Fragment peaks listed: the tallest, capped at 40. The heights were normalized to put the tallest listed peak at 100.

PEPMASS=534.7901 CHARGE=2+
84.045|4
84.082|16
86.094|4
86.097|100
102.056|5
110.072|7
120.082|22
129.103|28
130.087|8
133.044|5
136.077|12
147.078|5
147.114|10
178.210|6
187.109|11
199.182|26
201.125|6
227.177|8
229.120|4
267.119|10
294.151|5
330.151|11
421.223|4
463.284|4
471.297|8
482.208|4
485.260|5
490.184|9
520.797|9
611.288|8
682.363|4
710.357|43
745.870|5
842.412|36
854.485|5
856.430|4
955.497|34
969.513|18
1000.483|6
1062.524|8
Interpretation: unidentified

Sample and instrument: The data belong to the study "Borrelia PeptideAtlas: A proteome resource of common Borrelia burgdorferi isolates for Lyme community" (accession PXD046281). Sampled organism(s): Borreliella burgdorferi. Recorded for this sample: run type: fraction series; strain: B31-5A4; extract: total proteome, high pH reversed-phase fractionation; fraction: fraction 4.